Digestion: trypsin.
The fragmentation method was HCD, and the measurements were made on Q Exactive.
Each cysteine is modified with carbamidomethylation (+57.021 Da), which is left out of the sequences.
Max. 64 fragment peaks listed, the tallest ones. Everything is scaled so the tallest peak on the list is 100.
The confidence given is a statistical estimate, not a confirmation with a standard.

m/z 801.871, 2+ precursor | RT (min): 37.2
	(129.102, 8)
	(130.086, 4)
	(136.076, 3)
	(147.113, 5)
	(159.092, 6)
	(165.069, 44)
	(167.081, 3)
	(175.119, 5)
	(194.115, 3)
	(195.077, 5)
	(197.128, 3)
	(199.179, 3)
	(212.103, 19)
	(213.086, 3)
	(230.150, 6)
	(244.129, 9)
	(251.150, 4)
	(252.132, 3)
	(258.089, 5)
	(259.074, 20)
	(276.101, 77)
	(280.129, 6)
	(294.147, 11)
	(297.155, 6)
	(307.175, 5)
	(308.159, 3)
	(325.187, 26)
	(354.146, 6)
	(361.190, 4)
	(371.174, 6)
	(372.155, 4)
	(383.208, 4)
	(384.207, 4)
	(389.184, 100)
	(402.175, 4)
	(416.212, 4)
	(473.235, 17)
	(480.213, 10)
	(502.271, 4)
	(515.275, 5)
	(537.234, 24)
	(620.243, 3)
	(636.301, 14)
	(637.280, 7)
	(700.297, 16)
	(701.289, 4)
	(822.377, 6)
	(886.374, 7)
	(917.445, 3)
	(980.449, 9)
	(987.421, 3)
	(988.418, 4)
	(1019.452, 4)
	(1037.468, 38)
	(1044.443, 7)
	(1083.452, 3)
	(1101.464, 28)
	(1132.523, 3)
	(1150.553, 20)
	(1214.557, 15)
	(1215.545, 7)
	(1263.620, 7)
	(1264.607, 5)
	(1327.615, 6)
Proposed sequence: M(ox)QLIGGTWYGGEM(ox)K 0.99
Modified residues: oxidation on M1 and oxidation on M13
Elemental formula: C70H107N17O22S2
Intensity explained: 75%
Cleavages seen: 11 of 13
Residues whose order the peaks leave open: M1-Q2, G11-E12
Annotated peaks: 129.102 is y1-H2O; 130.086 is y1-NH3; 136.076 is immonium Y; 147.113 is y1; 159.092 is immonium W; 212.103 is b2-CH4SO; 230.150 is y2-CH4SO; 258.089 is b2-H2O; 259.074 is b2-NH3; 276.101 is b2; 294.147 is y2; 325.187 is b3-CH4SO; 361.190 is a3; 371.174 is b3-H2O; 372.155 is b3-NH3; 389.184 is b3; 402.175 is int(GGTW); 416.212 is y4-CH4SO; 473.235 is y5-CH4SO; 480.213 is y4; 502.271 is b4; 537.234 is y5; 636.301 is y6-CH4SO; 700.297 is y6; 822.377 is y7-CH4SO; 886.374 is y7; 980.449 is y9-CH4SO; 987.421 is y8; 1037.468 is y10-CH4SO; 1044.443 is y9; 1083.452 is y10-H2O; 1101.464 is y10; 1150.553 is y11-CH4SO; 1214.557 is y11